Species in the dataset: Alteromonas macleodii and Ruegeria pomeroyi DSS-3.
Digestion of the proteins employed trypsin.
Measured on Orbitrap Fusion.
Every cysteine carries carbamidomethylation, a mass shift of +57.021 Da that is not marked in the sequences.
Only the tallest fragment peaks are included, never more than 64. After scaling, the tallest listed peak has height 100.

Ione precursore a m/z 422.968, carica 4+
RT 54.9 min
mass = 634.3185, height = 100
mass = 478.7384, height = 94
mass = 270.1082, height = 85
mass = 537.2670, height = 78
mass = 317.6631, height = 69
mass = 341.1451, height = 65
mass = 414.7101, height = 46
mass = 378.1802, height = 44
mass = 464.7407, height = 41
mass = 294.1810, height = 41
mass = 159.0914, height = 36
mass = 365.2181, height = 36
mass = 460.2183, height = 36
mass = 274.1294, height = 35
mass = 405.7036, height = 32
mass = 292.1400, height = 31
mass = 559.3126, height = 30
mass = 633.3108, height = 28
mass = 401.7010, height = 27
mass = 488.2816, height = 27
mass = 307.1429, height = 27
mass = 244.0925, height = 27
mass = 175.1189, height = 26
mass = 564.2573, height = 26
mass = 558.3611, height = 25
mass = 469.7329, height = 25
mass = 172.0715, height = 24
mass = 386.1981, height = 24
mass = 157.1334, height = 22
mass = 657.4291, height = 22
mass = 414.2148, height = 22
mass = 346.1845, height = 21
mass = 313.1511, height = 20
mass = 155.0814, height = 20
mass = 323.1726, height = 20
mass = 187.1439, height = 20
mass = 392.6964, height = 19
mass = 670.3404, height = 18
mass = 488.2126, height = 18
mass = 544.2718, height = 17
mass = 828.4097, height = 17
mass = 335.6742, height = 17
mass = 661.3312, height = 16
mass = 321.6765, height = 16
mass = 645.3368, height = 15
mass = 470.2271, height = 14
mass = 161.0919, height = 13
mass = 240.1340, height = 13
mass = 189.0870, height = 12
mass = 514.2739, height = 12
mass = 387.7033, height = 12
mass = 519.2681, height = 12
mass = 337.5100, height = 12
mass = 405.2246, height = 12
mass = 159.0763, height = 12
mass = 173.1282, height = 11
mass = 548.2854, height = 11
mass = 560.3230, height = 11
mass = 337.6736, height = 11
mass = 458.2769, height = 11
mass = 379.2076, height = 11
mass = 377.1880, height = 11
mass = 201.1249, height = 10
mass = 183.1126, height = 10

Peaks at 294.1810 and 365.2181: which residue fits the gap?
The residue matching the gap of 71.0371 is alanine (A), residue mass 71.0371.

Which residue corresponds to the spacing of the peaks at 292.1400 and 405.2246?
It works out to 113.0846, which fits leucine or isoleucine (L/I) (residue mass 113.0841).

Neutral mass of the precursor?
1687.843 Da, from (m/z − 1.00728) × 4.

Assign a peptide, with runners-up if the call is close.
GPHLQHTGQVPGDAFK
Confidence: firm, 99%

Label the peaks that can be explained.
y6 = 634.3185; b9²⁺ = 478.7384; PGD internal = 270.1082; y5 = 537.2670; y6²⁺ = 317.6631; PGDA internal = 341.1451; b8²⁺ = 414.7101; y2 = 294.1810; y3 = 365.2181; b3-H2O = 274.1294; b8-H2O²⁺ = 405.7036; b3 = 292.1400; GDA internal = 244.0925; b9-H2O²⁺ = 469.7329; b7²⁺ = 386.1981; b2 = 155.0814; b6 = 670.3404; PGDAF internal = 488.2126; b8 = 828.4097; b6²⁺ = 335.6742; b9-NH3²⁺ = 470.2271; b10-H2O²⁺ = 519.2681; b4 = 405.2246; TG internal = 159.0763; HLQ internal = 379.2076; y3²⁺ = 183.1126

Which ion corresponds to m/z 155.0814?
It is b2 at m/z 155.0814: the first 2 residues (GP), charge 1+.